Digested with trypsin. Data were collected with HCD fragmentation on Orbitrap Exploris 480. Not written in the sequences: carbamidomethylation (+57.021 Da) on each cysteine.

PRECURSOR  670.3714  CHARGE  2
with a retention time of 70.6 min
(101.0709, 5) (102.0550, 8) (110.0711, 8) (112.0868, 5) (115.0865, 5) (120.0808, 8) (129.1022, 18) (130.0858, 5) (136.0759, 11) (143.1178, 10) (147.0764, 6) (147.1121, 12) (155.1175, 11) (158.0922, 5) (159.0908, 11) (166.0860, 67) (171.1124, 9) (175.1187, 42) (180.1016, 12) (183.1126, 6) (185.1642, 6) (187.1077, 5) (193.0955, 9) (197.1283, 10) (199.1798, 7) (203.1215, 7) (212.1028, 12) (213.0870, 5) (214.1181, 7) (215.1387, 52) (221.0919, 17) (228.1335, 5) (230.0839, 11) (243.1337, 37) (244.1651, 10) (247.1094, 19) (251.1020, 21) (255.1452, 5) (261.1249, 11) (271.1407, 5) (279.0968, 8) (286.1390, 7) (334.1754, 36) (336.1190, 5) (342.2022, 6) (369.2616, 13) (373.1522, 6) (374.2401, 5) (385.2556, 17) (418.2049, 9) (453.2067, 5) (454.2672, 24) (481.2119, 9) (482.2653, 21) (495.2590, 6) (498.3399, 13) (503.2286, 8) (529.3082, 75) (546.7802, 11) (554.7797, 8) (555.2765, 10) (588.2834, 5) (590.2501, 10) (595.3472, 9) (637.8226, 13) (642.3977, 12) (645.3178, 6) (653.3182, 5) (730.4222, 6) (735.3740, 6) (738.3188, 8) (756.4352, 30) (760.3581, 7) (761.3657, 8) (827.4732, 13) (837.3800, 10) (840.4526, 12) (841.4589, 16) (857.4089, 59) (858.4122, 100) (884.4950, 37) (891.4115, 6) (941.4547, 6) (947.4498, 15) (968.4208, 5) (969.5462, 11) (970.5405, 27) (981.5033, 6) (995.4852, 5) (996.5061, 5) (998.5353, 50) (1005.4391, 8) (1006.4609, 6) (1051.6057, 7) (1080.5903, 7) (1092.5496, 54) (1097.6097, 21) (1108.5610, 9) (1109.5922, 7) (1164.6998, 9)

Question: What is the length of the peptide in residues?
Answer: It contains 13 residues.

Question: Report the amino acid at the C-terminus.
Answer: Arginine (R).

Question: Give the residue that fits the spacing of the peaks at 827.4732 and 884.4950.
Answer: Taking the difference yields 57.0218, in agreement with glycine (G), residue mass 57.0215.

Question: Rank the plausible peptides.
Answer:
* EIVNGANIPASVR: 0.99

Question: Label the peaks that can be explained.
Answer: 102.06: a1, 112.09: immonium R-NH3, 158.09: y1-NH3, 175.12: y1, 215.14: a2, 243.13: b2, 271.14: VNG internal, 342.20: b3, 495.26: b5-H2O, 529.31: y5, 642.40: y6, 756.44: y7, 827.47: y8, 884.50: y9, 981.50: y10-NH3, 998.54: y10, 1097.61: y11
Further peaks fit a co-eluting peptide: GYIM[Oxidation]PGLGDAGDR [z=2] - 221.09: b2, 334.18: b3, 418.20: y4, 481.21: b4, 590.25: y6, 760.36: y8, 857.41: y9